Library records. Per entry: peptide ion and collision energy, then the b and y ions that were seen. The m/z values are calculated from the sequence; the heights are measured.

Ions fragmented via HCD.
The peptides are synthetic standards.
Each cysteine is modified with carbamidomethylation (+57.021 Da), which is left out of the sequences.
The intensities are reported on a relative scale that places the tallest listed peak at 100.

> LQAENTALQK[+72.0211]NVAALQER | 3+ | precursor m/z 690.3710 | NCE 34
-----
175.119=31 y1,
242.150=27 b2,
304.162=5 y2,
313.187=8 b3,
432.220=14 y3,
450.749=5 y8^2,
545.304=17 y4,
585.312=3 b10^2,
616.341=36 y5,
657.320=6 b6,
687.378=100 y6,
728.357=8 b7,
786.447=22 y7,
900.490=70 y8,
969.500=4 b9,
1100.606=21 y9,
1169.616=4 b10,
1228.664=8 y10
-----

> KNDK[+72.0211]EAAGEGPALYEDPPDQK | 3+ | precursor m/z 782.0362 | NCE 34
-----
147.113=5 y1,
275.171=5 y2,
487.251=6 y4,
584.304=100 y5,
699.331=3 y6,
758.352=7 y14^2,
758.368=7 b6,
828.373=4 y7,
829.389=10 y16^2,
829.405=10 b7,
886.427=6 b8,
991.437=12 y8,
1015.469=7 b9,
1072.491=15 b10,
1104.521=9 y9,
1240.580=10 b12
-----

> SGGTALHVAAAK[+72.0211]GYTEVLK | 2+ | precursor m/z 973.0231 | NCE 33
-----
147.113=38 y1,
202.082=10 b3,
260.197=50 y2,
359.265=20 y3,
374.167=32 b5,
487.251=19 b6,
488.308=20 y4,
589.356=18 y5,
597.317=25 b13^2,
624.310=100 b7,
723.378=77 b8,
729.373=21 b15^2,
729.901=27 y13^2,
752.419=11 y6,
793.894=9 b16^2,
794.416=54 b9,
809.440=31 y7,
865.453=48 b10,
936.490=41 b11,
1009.556=20 y8,
1080.594=24 y9,
1136.606=41 b12,
1151.631=32 y10,
1193.627=27 b13,
1222.668=90 y11,
1321.736=50 y12,
1356.691=12 b14,
1458.795=41 y13,
1586.781=25 b16
-----

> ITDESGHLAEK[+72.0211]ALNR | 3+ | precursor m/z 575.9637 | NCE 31
-----
175.119=33 y1,
215.139=40 b2,
289.162=8 y2,
330.166=12 b3,
337.203=3 y5^2,
370.664=1 b7^2,
402.246=12 y3,
437.243=1 y7^2,
459.209=4 b4,
473.283=12 y4,
562.315=18 y9^2,
590.825=5 y10^2,
634.341=26 y11^2,
662.823=1 b12^2,
673.399=20 y5,
698.863=25 y12^2,
719.365=1 b13^2,
740.321=13 b7,
756.376=55 y13^2,
802.442=18 y6,
806.900=100 y14^2,
853.405=4 b8,
873.479=58 y7,
986.563=25 y8,
1053.485=1 b10,
1123.622=3 y9,
1180.643=5 y10,
1267.675=2 y11
-----

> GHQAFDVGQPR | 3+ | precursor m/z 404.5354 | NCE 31
-----
136.589=1 y2^2,
175.119=32 y1,
195.088=11 b2,
200.619=1 y3^2,
229.130=10 y4^2,
272.172=29 y2,
278.664=1 y5^2,
323.146=15 b3,
328.643=3 b6^2,
378.177=1 b7^2,
394.183=17 b4,
400.230=13 y3,
457.252=100 y4,
509.259=8 y9^2,
541.252=8 b5,
556.320=18 y5,
656.279=34 b6,
671.347=14 y6,
755.347=5 b7,
812.369=1 b8,
818.416=1 y7,
940.427=1 b9
-----

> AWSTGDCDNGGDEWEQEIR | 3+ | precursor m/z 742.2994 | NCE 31
-----
175.119=100 y1,
258.124=72 b2,
273.156=2 y4^2,
288.203=53 y2,
345.156=8 b3,
417.246=30 y3,
430.717=22 y6^2,
446.203=3 b4,
545.304=57 y4,
609.773=4 y10^2,
618.252=3 b6,
674.347=93 y5,
860.426=56 y6,
989.469=33 y7,
1007.352=5 b9,
1064.374=1 b10,
1104.496=9 y8,
1161.517=11 y9,
1218.539=9 y10,
1332.582=4 y11,
1365.465=10 b13
-----

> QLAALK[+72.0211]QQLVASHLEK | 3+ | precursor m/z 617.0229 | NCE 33
-----
147.113=18 y1,
242.150=20 b2,
276.155=9 y2,
313.187=14 b3,
342.687=5 y6^2,
349.216=6 b6^2,
384.224=8 b4,
389.239=13 y3,
392.222=7 y7^2,
413.245=4 b7^2,
448.764=2 y8^2,
497.308=10 b5,
526.298=18 y4,
576.822=2 y10^2,
613.330=36 y5,
676.880=24 y11^2,
684.367=94 y6,
697.424=9 b6,
733.422=12 y12^2,
768.941=10 y13^2,
783.436=100 y7,
804.459=7 y14^2,
825.483=9 b7,
896.520=50 y8,
953.541=6 b8,
1024.579=31 y9,
1152.637=27 y10,
1352.753=5 y11
-----

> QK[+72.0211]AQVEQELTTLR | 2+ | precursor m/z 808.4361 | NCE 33
-----
175.119=17 y1,
288.203=5 y2,
329.182=26 b2,
389.251=12 y3,
400.219=28 b3,
490.298=16 y4,
528.278=4 b4,
603.382=18 y5,
627.346=2 b5,
732.425=16 y6,
744.407=1 y12^2,
860.484=35 y7,
989.526=81 y8,
1013.490=1 b8,
1088.595=62 y9,
1216.653=40 y10,
1287.690=100 y11,
1487.806=4 y12
-----